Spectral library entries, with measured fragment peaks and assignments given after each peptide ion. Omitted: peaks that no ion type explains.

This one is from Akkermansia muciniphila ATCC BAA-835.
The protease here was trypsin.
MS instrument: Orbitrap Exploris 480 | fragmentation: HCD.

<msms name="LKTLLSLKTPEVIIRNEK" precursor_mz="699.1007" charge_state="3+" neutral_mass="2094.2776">
<productMz>102.055 129.102 173.128 187.144 201.123 215.139 227.103 242.186 343.235 549.320 599.845 656.429 659.387 661.408 663.890 693.100 763.954 772.472 820.497 871.540 877.039 918.556 927.559 1097.632 1198.681 1326.773</productMz>
<height>8 100 6 8 8 6 5 23 9 18 6 8 7 8 6 6 15 10 16 9 13 10 43 38 17 6</height>
<ann>"imm. E" "y1-H2O" "int LS-CO" "int TL-CO" "int LS" "int TL" "int PE" "b2" "b3" "y9(2+)" "y10(2+)" "b6" "y5" "y17(3+)" "y11(2+)" "parent-H2O(3+)" "y13(2+)" "y6" "y14(2+)" "y7" "y15(2+)" "y16-H2O(2+)" "y16(2+)" "y9" "y10" "y11"</ann>
</msms>
Match confidence: very high, 99%